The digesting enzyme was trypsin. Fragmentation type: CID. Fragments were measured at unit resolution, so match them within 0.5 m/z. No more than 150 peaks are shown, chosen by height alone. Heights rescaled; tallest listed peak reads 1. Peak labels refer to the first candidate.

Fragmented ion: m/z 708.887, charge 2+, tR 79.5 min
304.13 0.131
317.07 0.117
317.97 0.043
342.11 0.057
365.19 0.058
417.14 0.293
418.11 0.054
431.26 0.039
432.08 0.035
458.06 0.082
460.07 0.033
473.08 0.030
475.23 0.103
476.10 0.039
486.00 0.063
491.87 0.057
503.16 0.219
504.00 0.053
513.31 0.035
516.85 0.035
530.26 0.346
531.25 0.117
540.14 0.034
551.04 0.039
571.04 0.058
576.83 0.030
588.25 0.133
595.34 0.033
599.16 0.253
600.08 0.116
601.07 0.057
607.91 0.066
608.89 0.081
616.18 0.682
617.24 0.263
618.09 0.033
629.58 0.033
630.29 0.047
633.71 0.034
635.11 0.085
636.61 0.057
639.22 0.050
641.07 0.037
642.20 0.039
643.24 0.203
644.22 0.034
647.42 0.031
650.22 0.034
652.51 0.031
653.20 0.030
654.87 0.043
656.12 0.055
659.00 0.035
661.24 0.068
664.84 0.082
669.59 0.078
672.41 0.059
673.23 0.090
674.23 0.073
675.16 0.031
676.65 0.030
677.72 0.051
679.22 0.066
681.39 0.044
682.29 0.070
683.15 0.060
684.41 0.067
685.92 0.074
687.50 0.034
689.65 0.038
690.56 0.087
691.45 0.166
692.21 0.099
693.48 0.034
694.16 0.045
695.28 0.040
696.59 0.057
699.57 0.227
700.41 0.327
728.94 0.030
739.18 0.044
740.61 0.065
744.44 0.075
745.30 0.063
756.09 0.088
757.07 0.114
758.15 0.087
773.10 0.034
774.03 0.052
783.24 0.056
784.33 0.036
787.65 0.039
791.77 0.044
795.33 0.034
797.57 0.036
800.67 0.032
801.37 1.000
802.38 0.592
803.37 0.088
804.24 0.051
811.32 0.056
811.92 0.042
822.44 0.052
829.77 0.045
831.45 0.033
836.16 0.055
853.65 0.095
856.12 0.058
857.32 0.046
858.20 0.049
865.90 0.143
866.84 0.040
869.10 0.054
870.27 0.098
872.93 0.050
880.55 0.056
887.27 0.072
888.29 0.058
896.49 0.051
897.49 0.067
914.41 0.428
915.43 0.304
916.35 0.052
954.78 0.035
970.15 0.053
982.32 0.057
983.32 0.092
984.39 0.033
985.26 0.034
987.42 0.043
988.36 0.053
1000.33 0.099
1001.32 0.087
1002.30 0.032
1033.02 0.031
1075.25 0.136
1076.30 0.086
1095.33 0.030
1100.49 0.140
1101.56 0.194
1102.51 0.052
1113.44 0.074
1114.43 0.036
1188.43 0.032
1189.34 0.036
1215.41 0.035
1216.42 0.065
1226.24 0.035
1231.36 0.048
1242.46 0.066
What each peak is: 304.13 -> y2; 417.14 -> y3; 530.26 -> y4; 643.24 -> y5; 744.44 -> y6; 801.37 -> y7; 914.41 -> y8; 1100.49 -> y9; 317.07 -> b3; 503.16 -> b4; 616.18 -> b5; 673.23 -> b6; 887.27 -> b8; 1000.33 -> b9; 1113.44 -> b10; 1242.46 -> b11; 896.49 -> y8-18; 897.49 -> y8-17; 599.16 -> b5-17; 870.27 -> b8-17; 983.32 -> b9-17; 588.25 -> a5; 418.11 -> y3+i; 504.00 -> b4+i; 531.25 -> y4+i; 600.08 -> b5-17+i; 617.24 -> b5+i; 644.22 -> y5+i; 802.38 -> y7+i; 915.43 -> y8+i; 984.39 -> b9-17+i; 1114.43 -> b10+i
Sequence: ANMWLGTLLLER
ID confidence: 50%
Competing matches: ANMWLGTLLIER (prob. 50%)
The sequence fits with Ile and with Leu.
Neutral mass: 1415.759 Da